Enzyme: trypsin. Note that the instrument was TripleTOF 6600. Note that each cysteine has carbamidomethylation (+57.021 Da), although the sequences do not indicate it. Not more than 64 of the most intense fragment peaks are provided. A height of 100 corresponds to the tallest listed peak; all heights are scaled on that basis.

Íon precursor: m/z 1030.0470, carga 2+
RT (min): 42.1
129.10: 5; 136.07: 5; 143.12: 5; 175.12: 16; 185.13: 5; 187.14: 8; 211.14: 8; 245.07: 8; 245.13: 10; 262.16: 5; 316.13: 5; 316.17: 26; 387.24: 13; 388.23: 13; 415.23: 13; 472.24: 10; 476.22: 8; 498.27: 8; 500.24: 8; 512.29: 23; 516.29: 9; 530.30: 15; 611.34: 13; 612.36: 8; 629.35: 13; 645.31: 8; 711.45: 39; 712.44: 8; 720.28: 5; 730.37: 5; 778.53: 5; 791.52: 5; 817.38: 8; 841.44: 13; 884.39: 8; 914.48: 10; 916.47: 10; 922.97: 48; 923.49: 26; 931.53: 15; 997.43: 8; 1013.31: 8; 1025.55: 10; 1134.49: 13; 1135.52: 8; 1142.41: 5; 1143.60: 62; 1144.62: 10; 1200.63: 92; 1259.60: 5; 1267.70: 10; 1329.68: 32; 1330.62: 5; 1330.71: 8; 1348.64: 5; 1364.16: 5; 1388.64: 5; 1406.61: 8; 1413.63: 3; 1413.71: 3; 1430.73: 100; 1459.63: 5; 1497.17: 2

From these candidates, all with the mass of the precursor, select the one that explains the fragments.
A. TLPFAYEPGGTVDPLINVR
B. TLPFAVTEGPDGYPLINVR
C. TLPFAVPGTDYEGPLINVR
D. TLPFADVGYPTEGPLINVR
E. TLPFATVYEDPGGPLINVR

Choose B, TLPFAVTEGPDGYPLINVR. The matched b and y ions number 6 for A, 13 for B, 8 for C, 6 for D and 7 for E.

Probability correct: 99%
Peak identities:
m/z 136.07: Y immonium
m/z 175.12: y1
m/z 187.14: a2
m/z 211.14: LP internal
m/z 388.23: y3
m/z 512.29: b5-H2O
m/z 530.30: b5
m/z 629.35: b6
m/z 711.45: y6
m/z 841.44: b8-H2O
m/z 914.48: y17-NH3^2
m/z 916.47: b9
m/z 922.97: y17^2
m/z 931.53: y8
m/z 1143.60: y10
m/z 1200.63: y11
m/z 1329.68: y12
m/z 1330.62: b13-H2O
m/z 1348.64: b13
m/z 1413.71: y13-NH3
m/z 1430.73: y13